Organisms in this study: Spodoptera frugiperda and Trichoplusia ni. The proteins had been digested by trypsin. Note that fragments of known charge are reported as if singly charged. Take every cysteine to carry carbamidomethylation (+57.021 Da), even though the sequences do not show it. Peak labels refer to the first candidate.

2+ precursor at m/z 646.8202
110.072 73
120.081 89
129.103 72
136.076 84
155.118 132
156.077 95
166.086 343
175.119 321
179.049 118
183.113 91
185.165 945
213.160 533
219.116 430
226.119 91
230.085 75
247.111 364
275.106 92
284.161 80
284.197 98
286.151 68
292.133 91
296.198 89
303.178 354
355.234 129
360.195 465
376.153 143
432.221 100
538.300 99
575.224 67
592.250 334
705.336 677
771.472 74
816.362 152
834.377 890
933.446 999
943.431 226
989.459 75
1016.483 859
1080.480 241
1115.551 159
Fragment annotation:
175.119 → y_1
185.165 → a_2
213.160 → b_2
219.116 → internal VM[+15.9949]-CO
247.111 → internal VM[+15.9949]
286.151 → y_2-NH3
296.198 → b_3-CH4SO
303.178 → y_2
360.195 → b_3
376.153 → internal M[+15.9949]VE
432.221 → y_3
575.224 → y_4-NH3
592.250 → y_4
705.336 → y_5
816.362 → y_6-H2O
834.377 → y_6
933.446 → y_7
1016.483 → y_8-CH4SO
1080.480 → y_8
1115.551 → y_9-CH4SO
Ranked matches:
* IVM[+15.9949]VELCEQR 99%
PTMs: oxidation on M3; Formula: C53H93N15O18S2; Calculated monoisotopic mass: 1291.6264 Da; Mass error: -0.5 ppm; Cleavages seen: 8 of 9; Neutral mass: 1291.626 Da; Specificity: one end was not made by the enzyme